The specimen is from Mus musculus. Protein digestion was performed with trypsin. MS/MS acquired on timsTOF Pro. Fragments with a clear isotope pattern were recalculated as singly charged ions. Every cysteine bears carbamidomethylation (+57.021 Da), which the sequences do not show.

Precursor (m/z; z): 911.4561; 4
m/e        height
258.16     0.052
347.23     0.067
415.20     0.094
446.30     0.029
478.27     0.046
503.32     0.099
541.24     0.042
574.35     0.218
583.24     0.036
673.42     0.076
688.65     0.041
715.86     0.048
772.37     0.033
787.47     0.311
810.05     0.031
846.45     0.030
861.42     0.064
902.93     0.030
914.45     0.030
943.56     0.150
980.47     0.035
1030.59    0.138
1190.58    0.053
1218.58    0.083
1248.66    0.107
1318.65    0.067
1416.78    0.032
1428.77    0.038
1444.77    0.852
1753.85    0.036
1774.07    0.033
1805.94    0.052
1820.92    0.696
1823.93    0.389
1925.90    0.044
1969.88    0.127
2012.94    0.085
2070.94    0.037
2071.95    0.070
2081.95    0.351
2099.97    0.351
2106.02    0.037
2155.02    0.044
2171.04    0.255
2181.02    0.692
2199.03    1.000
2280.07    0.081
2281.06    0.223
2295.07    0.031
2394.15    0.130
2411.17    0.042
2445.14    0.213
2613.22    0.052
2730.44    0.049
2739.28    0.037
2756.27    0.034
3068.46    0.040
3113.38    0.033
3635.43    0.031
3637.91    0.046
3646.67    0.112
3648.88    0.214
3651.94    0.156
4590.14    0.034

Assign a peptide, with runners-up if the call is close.
LGVHALSCHGWVLGEHGDSSVPVW(diox)SGVNVAGVSLK
Reliability: strong, 90%

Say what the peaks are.
y3: 347.23
y4: 446.30
y5: 503.32
y6: 574.35
y7: 673.42
y8: 787.47
y10: 943.56
y11: 1030.59
y12: 1248.66
y14: 1444.77
b5: 478.27
b11: 1218.58
b13++: 715.86
b16: 1753.85
b18: 1925.90
b19: 2012.94
b20: 2099.97
b21: 2199.03
b24: 2613.22
b20-H2O: 2081.95
b21-H2O: 2181.02
b26-H2O: 2739.28
a11: 1190.58
a21: 2171.04
int(PVW(diox)): 415.20

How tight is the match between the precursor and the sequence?
Against the calculated m/z of 911.4585, the error is -2.6 ppm.

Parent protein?
L-lactate dehydrogenase A chain (Ldha, P06151), residues 178 to 212.

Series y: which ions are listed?
y3, y4, y5, y6, y7, y8, y10, y11, y12 and y14.

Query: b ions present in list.
b5, b11, b13, b16, b18, b19, b20, b21 and b24.